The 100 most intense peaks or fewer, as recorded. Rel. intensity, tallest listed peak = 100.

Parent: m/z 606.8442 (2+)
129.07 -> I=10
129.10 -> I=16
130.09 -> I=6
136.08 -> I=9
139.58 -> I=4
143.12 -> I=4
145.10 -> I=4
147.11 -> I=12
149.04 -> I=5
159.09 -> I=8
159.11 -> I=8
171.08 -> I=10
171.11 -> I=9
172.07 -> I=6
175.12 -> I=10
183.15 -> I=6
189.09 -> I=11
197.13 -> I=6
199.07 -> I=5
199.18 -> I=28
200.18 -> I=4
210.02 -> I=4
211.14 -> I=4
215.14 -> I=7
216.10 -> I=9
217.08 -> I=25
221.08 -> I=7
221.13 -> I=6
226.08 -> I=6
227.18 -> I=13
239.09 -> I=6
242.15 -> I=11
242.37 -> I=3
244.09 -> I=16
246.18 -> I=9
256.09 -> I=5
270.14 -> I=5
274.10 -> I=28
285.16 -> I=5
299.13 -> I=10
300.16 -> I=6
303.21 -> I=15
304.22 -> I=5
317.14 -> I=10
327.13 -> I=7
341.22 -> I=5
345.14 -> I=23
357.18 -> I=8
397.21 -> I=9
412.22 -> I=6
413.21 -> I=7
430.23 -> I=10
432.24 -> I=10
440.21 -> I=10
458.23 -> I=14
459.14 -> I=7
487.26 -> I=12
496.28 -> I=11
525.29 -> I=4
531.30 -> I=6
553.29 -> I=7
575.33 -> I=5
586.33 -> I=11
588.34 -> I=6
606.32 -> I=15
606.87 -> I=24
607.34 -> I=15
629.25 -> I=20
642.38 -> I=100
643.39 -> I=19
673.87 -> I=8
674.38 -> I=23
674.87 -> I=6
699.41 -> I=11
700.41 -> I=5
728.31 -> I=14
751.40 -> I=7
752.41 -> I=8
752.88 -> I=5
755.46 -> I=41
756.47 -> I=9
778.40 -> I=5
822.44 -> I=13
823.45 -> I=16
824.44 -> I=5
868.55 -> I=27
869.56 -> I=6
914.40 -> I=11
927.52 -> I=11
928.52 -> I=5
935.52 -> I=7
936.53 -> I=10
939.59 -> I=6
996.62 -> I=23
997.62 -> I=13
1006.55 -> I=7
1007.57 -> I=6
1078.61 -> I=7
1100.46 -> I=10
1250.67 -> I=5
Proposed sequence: TDGALLPIGEVK
Conf.: 99%
Modified residues: none; Formula: C54H93N13O18; Calculated mass: 1211.6762 Da; Precursor error: -1.9 ppm; Explained intensity: 47%; Bonds covered: 8 of 11; Source protein: Intercellular adhesion molecule 1 (ICAM1, Q9ERF7); Location: 431-442; Precursor neutral mass: 1211.674 Da
Assigned peaks: y1-H2O at 129.10 | y1-NH3 at 130.09 | y1 at 147.11 | a2 at 189.09 | b2-H2O at 199.07 | b2 at 217.08 | int(GAL) at 242.15 | int(DGA) at 244.09 | y2 at 246.18 | b3-H2O at 256.09 | b3 at 274.10 | int(IGE) at 300.16 | a4 at 317.14 | b4-H2O at 327.13 | b4 at 345.14 | int(DGAL) at 357.18 | int(PIGE) at 397.21 | a5 at 430.23 | y4 at 432.24 | b5-H2O at 440.21 | b5 at 458.23 | int(PIGEV) at 496.28 | b6-H2O at 553.29 | y6 at 642.38 | y6 iso1 at 643.39 | y7 at 755.46 | y7 iso1 at 756.47 | y8 at 868.55 | y8 iso1 at 869.56 | y9 at 939.59 | y10 at 996.62 | y10 iso1 at 997.62
Likely interfering peptide: NGIDILVGTPGR, 2+, precursor 606.34. Ions: b2 at 172.07 | y1 at 175.12 | b3 at 285.16 | y5 at 487.26 | y6 at 586.33 | y7 at 699.41 | y9 at 927.52

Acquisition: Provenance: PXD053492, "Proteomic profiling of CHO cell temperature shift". Species: Cricetulus griseus. Recorded for this sample: strain: CHO-K1 (monoclonal antibody producing); material: cells; medium: SFM-II; treatment: 37 °C (no shift). Digestion was done with trypsin. Acquisition details: instrument Orbitrap Eclipse, fragmentation HCD.